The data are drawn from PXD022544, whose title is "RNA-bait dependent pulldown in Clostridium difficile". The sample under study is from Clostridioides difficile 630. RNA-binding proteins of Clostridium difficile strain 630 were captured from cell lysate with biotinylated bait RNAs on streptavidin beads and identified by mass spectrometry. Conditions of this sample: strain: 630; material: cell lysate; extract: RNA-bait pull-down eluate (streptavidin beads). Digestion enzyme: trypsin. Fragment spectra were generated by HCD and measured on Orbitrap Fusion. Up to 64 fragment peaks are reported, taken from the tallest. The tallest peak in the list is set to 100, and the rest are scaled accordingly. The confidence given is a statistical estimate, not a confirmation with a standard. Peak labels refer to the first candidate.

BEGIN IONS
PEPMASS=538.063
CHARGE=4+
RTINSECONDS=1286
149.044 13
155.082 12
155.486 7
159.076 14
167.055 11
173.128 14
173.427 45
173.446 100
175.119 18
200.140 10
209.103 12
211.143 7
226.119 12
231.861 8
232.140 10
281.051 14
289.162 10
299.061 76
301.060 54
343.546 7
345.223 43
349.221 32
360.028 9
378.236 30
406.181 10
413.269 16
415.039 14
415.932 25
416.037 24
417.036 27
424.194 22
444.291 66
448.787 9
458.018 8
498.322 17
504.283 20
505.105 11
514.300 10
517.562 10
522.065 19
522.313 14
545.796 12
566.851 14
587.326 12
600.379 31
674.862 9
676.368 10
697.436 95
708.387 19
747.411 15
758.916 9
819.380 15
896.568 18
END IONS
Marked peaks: 175.12: y(1), 232.14: y(2), 345.22: y(3), 444.29: y(4), 600.38: y(6), 697.44: y(7), 349.22: y(7)^2+, 413.27: y(8)^2+, 896.57: y(9), 448.79: y(9)^2+, 498.32: y(10)^2+, 566.85: y(11)^2+, 378.24: y(11)^3+, 415.93: y(12)^3+, 159.08: b(2), 514.30: b(5), 522.07: p-CH4SO^4+, 522.31: p-CH4SO^4+ M+1
Candidate sequences:
* SANKIKM(+15.99)DLHVAKPGVVIGR (prob. 0.99)
Elemental formula: C94H165N29O26S
Share of listed intensity explained: 42%
Backbone bonds with an ion: 13 of 19
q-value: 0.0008
Protein: Small ribosomal subunit protein uS3 (rpsC, Q18CG5)
Precursor neutral mass: 2148.223 Da
Stretches of unproven order: S1-A2, N3-I5, K6-D8, G15-V16